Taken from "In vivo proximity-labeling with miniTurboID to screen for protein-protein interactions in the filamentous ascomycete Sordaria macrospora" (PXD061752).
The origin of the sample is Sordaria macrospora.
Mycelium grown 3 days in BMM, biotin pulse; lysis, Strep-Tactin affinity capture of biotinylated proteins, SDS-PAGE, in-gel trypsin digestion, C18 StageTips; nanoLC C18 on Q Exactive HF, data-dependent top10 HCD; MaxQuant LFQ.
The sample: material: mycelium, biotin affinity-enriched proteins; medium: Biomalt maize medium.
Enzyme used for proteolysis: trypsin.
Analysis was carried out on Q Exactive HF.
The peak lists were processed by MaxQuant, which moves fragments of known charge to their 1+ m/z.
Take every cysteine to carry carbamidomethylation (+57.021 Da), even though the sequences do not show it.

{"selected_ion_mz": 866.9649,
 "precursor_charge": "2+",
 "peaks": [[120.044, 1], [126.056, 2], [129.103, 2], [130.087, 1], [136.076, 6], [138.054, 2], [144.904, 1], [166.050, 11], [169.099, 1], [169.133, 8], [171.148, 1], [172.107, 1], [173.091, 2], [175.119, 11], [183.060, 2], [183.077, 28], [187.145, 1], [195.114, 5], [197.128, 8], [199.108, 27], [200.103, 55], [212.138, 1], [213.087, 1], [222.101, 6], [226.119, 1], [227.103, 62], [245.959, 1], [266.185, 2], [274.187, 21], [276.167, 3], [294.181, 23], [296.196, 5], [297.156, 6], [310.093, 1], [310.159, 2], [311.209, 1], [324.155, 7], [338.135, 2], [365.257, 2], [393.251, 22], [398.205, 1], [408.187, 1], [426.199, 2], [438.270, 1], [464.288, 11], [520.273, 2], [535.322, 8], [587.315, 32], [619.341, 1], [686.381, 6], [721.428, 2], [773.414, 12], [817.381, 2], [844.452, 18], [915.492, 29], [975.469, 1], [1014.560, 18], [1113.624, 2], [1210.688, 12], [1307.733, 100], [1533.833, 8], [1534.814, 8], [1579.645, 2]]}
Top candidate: AQPEPPVVAASVPSEVR
Confidence: confident
Mass error: -0.2 ppm | Intensity explained: 89% | Bonds covered: 13 of 16 | Protein match: Uncharacterized protein (SMACR_06292, A0A8S8ZWH9) | Taxon: Sordaria macrospora | Precursor neutral mass: 1731.915 Da
Peak identities: 169.133 [internal PV-CO], 172.107 [a2], 175.119 [y1], 183.077 [b2-NH3], 195.114 [internal PP], 197.128 [internal PV], 199.108 [internal PE-CO], 200.103 [b2], 226.119 [internal QP], 227.103 [internal PE], 274.187 [y2], 294.181 [internal PPV], 296.196 [internal PVV], 297.156 [b3], 324.155 [internal PEP], 393.251 [internal PPVV], 398.205 [a4], 408.187 [b4-H2O], 426.199 [b4], 438.270 [internal PVVAA], 464.288 [internal PPVVA], 520.273 [internal PEPPV], 535.322 [internal PPVVAA], 587.315 [y5], 619.341 [internal PEPPVV], 686.381 [y6], 773.414 [y7], 844.452 [y8], 915.492 [y9], 1014.560 [y10], 1113.624 [y11], 1210.688 [y12], 1307.733 [y13], 1533.833 [y15]